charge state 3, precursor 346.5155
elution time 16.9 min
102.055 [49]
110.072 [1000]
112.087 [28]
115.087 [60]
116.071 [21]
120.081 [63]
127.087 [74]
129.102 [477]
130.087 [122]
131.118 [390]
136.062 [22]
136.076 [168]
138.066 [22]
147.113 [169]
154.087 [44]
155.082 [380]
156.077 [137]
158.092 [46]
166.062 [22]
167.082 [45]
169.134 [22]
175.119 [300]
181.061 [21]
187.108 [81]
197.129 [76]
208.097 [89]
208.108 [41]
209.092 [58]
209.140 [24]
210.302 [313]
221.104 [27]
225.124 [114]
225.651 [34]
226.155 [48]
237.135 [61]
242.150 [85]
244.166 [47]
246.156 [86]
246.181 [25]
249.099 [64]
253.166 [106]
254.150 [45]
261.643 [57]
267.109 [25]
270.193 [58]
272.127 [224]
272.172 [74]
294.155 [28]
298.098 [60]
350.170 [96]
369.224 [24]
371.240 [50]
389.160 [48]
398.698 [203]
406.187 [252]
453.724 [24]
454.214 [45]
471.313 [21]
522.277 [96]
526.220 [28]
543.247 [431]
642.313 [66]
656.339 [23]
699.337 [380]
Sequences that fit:
#1 LQPGVHC[Carbamidomethyl]AR 0.99
PTMs: carbamidomethylation on C7
Elemental formula: C43H72N16O12S
Share of listed intensity explained: 55%
Order not shown by the fragments: L1-Q2
Peak annotations: {"Imm-H": 110.07, "Imm-R-NH3": 112.09, "internal-PG-CO": 127.09, "internal-PG": 155.08, "y1-NH3": 158.09, "y1": 175.12, "internal-VH-CO": 209.14, "b2-NH3": 225.12, "internal-VH": 237.14, "b2": 242.15, "y2": 246.16, "internal-PGV": 254.15, "y4 2+": 272.13, "internal-GVH": 294.16, "internal-HC[Carbamidomethyl]": 298.10, "y6 2+": 350.17, "y3-NH3": 389.16, "y7 2+": 398.70, "y3": 406.19, "y8-NH3 2+": 454.21, "y4-NH3": 526.22, "y4": 543.25, "y5": 642.31, "y6": 699.34}

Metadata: The sample material stems from Macrostomum lignano. Sample details: strain: DV1; material: tail tissue; extract: deglycosylated. The sample was digested using trypsin. Spectra from Q Exactive, fragmentation method HCD.